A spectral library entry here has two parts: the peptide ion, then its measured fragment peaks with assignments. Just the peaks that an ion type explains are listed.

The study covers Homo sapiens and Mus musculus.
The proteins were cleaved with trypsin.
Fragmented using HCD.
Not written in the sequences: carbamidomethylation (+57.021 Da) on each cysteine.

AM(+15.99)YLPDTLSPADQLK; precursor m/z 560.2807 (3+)
peak 129.10 / 441 y1-H2O
peak 130.09 / 259 y1-NH3
peak 136.08 / 395 imm. Y
peak 147.11 / 326 y1
peak 219.08 / 342 b2
peak 314.13 / 246 internal PDT
peak 336.19 / 627 y6 2+
peak 382.14 / 416 b3
peak 495.23 / 326 b4
peak 574.32 / 304 y5
peak 671.38 / 999 y6
peak 758.40 / 779 y7
peak 808.36 / 335 b7
Estimated confidence: 99%

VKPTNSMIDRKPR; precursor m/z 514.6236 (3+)
peak 175.12 / 14 y1
peak 228.17 / 46 b2
peak 272.17 / 12 y2
peak 278.69 / 26 y4 2+
peak 438.90 / 92 y11 3+
peak 481.60 / 39 y12 3+
peak 501.77 / 11 y8 2+
peak 550.28 / 12 y9-NH3 2+
peak 556.37 / 32 y4
peak 558.80 / 36 y9 2+
peak 600.32 / 12 y10-H2O 2+
peak 609.33 / 73 y10 2+
peak 648.84 / 54 y11-H2O 2+
peak 649.34 / 83 y11-NH3 2+
peak 657.85 / 999 y11 2+
peak 721.90 / 13 y12 2+
Estimated confidence: 99%